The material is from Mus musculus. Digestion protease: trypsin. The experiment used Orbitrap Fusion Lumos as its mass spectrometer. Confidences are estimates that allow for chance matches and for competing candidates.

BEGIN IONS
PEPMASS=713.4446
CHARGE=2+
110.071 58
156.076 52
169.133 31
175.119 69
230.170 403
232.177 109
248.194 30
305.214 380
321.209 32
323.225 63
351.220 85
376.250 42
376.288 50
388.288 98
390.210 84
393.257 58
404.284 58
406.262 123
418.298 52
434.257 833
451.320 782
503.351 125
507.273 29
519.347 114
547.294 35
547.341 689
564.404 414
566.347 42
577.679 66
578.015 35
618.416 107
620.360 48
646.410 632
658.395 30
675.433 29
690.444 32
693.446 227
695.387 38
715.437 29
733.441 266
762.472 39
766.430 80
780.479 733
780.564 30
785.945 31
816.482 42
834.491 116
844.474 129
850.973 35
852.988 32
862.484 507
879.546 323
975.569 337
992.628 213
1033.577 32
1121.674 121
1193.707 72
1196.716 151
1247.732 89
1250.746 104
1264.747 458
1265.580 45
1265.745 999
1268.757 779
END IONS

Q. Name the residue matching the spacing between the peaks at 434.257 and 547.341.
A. The step is 113.084; leucine or isoleucine (L/I) has residue mass 113.084 and matches it.

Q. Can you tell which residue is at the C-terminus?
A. Lysine, symbol K.

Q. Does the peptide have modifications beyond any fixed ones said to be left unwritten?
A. Yep: a TMTpro tag on the N-terminus and a TMTpro tag on K7.

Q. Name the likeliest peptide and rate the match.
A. {"(+304.21)-ELVSELK(+304.21)": "firm"}

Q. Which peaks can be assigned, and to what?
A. y1 +K(+304.21) 451.320; y2 +L 564.404; y3 +E 693.446; y4 +S 780.479; y5 +V 879.546; y6 +L 992.628; b1 +(+304.21)-E 434.257; b2 +L 547.341; b3 +V 646.410; b4 +S 733.441; b5 +E 862.484; b6 +L 975.569; y3-H2O 675.433; y4-H2O 762.472; b4-H2O 715.437; b5-H2O 844.474; a1 406.262; a2 519.347; a3 618.416; a5 834.491; tag ion 305.214